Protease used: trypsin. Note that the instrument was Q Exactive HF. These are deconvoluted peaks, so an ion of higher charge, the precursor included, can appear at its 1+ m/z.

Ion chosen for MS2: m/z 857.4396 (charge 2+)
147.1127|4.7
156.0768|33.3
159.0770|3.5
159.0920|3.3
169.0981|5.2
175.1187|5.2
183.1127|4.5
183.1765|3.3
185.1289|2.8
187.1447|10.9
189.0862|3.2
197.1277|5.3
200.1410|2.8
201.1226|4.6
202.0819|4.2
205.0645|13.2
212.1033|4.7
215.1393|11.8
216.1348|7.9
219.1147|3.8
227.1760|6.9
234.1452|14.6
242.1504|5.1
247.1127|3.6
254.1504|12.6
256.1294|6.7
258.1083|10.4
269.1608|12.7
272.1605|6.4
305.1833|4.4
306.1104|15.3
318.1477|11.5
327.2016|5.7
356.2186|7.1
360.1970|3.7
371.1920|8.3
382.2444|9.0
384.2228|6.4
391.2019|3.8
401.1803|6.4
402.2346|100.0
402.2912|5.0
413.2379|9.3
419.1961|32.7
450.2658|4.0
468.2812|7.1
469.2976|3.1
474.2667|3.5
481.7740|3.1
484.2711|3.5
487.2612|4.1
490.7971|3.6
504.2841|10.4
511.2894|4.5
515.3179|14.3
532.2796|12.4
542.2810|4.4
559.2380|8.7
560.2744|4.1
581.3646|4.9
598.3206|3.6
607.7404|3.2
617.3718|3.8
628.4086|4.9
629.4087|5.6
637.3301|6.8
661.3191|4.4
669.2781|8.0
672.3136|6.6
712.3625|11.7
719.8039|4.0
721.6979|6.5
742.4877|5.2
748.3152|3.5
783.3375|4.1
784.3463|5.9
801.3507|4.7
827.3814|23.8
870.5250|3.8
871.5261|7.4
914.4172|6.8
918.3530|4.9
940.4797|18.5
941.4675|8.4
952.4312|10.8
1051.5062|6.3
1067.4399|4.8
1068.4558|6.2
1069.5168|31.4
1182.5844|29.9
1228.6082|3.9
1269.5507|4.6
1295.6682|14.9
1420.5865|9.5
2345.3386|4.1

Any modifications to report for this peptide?
Yes, it bears oxidation on M4.

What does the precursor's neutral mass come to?
1712.865 Da. Working: subtract the proton mass 1.00728 from the m/z, then multiply by 2.

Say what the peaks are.
156.0768 y(1) | 269.1608 y(2) | 382.2444 y(3) | 511.2894 y(4) | 598.3206 y(5) | 712.3625 y(6) | 827.3814 y(7) | 940.4797 y(8) | 1069.5168 y(9) | 215.1393 b(2) | 272.1605 b(3) | 419.1961 b(4) | 532.2796 b(5) | 1051.5062 y(9)-H2O | 197.1277 b(2)-H2O | 254.1504 b(3)-H2O | 468.2812 b(5)-CH4SO | 581.3646 b(6)-CH4SO | 187.1447 a(2) | 391.2019 a(4) | 504.2841 a(5) | 306.1104 internal TGM[Oxidation] | 318.1477 internal GM[Oxidation]L | 356.2186 internal LLE

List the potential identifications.
ITGM[Oxidation]LLEIDNSELLH (0.99)

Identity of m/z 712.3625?
Ion: y(6). m/z: 712.3625. Corresponds to the last 6 residues (NSELLH), charge 1+.

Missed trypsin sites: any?
Zero.

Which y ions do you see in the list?
y1, y2, y3, y4, y5, y6, y7, y8 and y9.

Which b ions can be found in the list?
b2, b3, b4 and b5.